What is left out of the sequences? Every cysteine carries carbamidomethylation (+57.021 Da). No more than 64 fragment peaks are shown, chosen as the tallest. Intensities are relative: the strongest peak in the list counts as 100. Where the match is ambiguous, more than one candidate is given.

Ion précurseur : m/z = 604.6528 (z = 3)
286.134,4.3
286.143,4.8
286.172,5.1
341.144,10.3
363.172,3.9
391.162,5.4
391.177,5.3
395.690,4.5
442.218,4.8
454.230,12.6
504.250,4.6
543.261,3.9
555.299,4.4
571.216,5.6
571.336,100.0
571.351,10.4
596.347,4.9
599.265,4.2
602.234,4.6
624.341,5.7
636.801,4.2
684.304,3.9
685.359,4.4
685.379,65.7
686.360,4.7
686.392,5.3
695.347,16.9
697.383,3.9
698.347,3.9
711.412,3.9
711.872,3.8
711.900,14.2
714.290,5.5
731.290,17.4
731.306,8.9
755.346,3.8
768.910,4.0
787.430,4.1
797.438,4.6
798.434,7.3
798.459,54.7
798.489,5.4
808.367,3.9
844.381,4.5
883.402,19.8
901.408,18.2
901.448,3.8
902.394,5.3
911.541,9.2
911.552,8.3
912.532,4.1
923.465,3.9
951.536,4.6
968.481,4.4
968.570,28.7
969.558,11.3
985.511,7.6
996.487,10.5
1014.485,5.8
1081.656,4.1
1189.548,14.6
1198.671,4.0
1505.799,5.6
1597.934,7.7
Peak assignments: 571.336 (y4), 286.172 (y4++), 685.379 (y5), 798.459 (y6), 911.541 (y7), 968.570 (y8), 1081.656 (y9), 391.162 (b4), 731.306 (b7), 844.381 (b8), 901.408 (b9), 1014.485 (b10), 951.536 (y8-NH3), 1505.799 (y13-NH3), 883.402 (b9-H2O), 996.487 (b10-H2O), 363.172 (a4), 341.144 (internal-PQD), 454.230 (internal-PQDL), 624.341 (internal-PQDLGL)
Hits:
  AAM[+15.9949]TPQDLGLLNPWLR - 90%
Elemental formula: C81H130N22O23S; Precursor mass error: -1.9 ppm; Protein match: Carbonic anhydrase (D1631_01990, A0A3M7LFR2); Location: 107-122; Protein's organism: Chryseobacterium nematophagum

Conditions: The analysed material came from Chryseobacterium nematophagum. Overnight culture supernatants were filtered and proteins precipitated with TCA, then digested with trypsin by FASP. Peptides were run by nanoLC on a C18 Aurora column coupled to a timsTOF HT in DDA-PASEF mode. Sample details: material: culture supernatant (secreted proteins); time: overnight culture; extract: TCA precipitation. Enzyme used for proteolysis: trypsin. Instrument of acquisition: timsTOF HT.